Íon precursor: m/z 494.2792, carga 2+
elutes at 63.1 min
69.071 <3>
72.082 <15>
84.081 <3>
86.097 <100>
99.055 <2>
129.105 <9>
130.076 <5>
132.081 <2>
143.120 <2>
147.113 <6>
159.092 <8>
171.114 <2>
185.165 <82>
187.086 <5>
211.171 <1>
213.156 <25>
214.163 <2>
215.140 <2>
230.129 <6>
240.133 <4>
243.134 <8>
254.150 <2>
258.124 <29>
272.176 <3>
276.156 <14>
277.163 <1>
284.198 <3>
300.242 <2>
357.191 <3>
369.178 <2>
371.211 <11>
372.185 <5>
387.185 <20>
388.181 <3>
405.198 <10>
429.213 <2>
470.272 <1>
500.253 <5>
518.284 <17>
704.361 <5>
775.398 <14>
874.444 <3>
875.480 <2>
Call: IVAWLEEK
Probability correct: 99%
Other candidates: none close
Monoisotopic mass: 986.5437 Da
Precursor mass error: +0.2 ppm
Backbone bonds with an ion: 6 of 7
Protein: Leucine--tRNA ligase (leuS, Q97SS0)
Position in protein: 396-403
Observed mass: 986.544 Da
Order taken from the database: I1-V2
Annotated peaks: y1 147.113; y2 276.156; y3 405.198; y4 518.284; y5 704.361; y6 775.398; b2 213.156; b3 284.198; b4 470.272; y3-18 387.185; a2 185.165; int(VA-28) 143.120; int(VA) 171.114; int(LE-28) 215.140; int(AW-28) 230.129; int(LE) 243.134; int(AW) 258.124; int(VAW) 357.191; int(WLE) 429.213; int(AWLE) 500.253; imm V 72.082; imm K-17 84.081; imm L/I 86.097; imm W 159.092

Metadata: Species in the dataset: Streptococcus pneumoniae TIGR4 and Streptococcus pneumoniae D39. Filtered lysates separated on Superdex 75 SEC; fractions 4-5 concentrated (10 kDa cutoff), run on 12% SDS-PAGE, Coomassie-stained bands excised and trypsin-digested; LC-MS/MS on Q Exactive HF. Conditions of this sample: strain: TIGR4; genotype: wild type; material: cell lysate; extract: size-exclusion fractions 4-5, >10 kDa, SDS-PAGE band. The protein sample was treated with trypsin for digestion. The data come from Q Exactive HF.